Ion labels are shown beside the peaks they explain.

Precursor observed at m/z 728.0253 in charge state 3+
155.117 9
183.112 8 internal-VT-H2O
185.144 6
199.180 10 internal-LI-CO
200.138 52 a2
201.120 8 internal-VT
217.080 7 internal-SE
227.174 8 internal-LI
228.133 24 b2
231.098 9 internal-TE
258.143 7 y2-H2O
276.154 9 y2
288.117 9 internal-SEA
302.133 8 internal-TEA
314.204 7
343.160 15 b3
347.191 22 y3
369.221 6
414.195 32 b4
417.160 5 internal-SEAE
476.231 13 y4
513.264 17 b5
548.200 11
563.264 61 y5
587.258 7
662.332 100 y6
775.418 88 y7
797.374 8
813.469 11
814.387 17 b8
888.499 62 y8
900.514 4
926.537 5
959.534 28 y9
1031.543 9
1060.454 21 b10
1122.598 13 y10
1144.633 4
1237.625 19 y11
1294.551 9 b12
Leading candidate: NIDAVTEAMDYALIVSEAEK, secure, 99%
Elemental formula: C94H152N22O35S | Mass error: +1.4 ppm | Intensity explained: 89% | Species: Arabidopsis thaliana | Cleavage: one end was not made by the enzyme | Residues whose order the peaks leave open: N1-I2, T6-A8, E19-K20

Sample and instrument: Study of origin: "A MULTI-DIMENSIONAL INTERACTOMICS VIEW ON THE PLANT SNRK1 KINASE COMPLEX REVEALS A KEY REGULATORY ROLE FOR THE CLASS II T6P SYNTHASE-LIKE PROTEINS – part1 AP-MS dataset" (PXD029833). The sample was prepared from Arabidopsis thaliana. Proteolytic enzyme: trypsin.